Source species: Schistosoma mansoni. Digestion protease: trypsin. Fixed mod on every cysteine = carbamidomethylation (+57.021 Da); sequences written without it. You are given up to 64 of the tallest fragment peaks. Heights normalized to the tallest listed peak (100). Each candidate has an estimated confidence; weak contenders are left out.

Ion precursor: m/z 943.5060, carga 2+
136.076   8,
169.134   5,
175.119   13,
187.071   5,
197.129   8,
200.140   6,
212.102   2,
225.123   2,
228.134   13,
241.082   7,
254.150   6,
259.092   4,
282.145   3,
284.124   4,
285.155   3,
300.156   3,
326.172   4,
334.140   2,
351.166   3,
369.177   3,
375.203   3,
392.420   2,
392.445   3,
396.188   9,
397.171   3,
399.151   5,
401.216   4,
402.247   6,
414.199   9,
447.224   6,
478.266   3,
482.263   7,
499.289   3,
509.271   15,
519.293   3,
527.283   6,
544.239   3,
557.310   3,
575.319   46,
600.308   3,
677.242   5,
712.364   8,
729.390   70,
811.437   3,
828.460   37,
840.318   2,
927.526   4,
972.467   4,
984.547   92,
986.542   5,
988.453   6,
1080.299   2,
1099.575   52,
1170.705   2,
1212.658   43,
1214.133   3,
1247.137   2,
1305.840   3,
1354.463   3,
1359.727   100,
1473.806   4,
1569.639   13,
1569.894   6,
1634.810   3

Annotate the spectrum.
175.119 → y1+
402.247 → y3+
729.390 → y6+
828.460 → y7+
927.526 → y8+
984.547 → y9+
1099.575 → y10+
1212.658 → y11+
1359.727 → y12+
187.071 → b2+
300.156 → b3+
414.199 → b4+
527.283 → b5+
712.364 → y6-NH3+
811.437 → y7-NH3+
282.145 → b3-H2O+
396.188 → b4-H2O+
397.171 → b4-NH3+
509.271 → b5-H2O+
499.289 → a5+
169.134 → int. VP-CO
197.129 → int. VP
200.140 → int. IN-CO
228.134 → int. IN
285.155 → int. GIN
375.203 → int. NIF

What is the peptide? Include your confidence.
EGINIFLDGVVPTENLR [firm]

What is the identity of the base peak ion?
At m/z 1359.727 the ion is y12+, which denotes the last 12 residues (FLDGVVPTENLR), charge 1+.

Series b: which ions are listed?
b2, b3, b4 and b5.